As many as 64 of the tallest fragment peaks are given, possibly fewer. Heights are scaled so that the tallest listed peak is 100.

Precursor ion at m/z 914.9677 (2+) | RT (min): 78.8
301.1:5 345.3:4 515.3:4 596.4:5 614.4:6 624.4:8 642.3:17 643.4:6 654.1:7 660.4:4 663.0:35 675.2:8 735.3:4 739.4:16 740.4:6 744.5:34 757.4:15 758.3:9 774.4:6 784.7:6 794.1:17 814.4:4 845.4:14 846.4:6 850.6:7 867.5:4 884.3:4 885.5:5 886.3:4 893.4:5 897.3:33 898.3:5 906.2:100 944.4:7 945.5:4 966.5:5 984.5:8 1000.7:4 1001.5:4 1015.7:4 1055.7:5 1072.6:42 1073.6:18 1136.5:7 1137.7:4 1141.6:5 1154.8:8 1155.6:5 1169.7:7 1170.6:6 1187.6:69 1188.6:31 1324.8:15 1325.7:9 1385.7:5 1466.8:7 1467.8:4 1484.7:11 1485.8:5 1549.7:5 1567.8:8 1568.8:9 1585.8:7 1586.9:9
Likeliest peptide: ELVYHN[Deamidated]GAVAVC[Carbamidomethyl]AVTPK
Confidence: 99%
Modifications: deamidation on N6 and carbamidomethylation on C12; Formula: C81H129N21O25S; Calculated monoisotopic mass: 1827.9189 Da; Explained intensity: 83%; Bond coverage: 15 of 16; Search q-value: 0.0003; Source protein: ADP-ribose pyrophosphatase (NWMN_1407, A0A0H3K893); Protein's organism: Staphylococcus aureus
Peak labels: y3 at 345.3 | y5 at 515.3 | a5 at 614.4 | b5-H2O at 624.4 | b5 at 642.3 | b5 M+1 at 643.4 | y13++ at 663.0 | y6 at 675.2 | b6-H2O at 739.4 | y14++ at 744.5 | b6 at 757.4 | b6 M+1 at 758.3 | y7 at 774.4 | y15++ at 794.1 | b7 at 814.4 | y8 at 845.4 | y8 M+1 at 846.4 | y16++ at 850.6 | b8-H2O at 867.5 | b8 at 885.5 | b8 M+1 at 886.3 | precursor-H2O++ at 906.2 | b9-H2O at 966.5 | b9 at 984.5 | y10 at 1015.7 | y11 at 1072.6 | y11 M+1 at 1073.6 | b11-H2O at 1136.5 | b11 at 1154.8 | b11 M+1 at 1155.6 | y12-H2O at 1169.7 | y12 at 1187.6 | y12 M+1 at 1188.6 | y13 at 1324.8 | y13 M+1 at 1325.7 | b13 at 1385.7 | b14-H2O at 1466.8 | b14 at 1484.7 | b14 M+1 at 1485.8 | b15-H2O at 1567.8 | b15-NH3 or y15-H2O at 1568.8 | b15 at 1585.8 | y15 at 1586.9

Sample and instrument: Sample: Staphylococcus aureus subsp. aureus str. Newman. Recorded for this sample: strain: Newman; material: cells; medium: chemically defined medium without methionine; treatment: methionine addition after methionine deprivation; dose: 10 mM methionine; time: 240 min after methionine addition; method: Orbitrap Elite, label-free. The digesting enzyme was trypsin. Fragmentation type: CID. Fragment masses are of low resolution, good to about 0.5 m/z.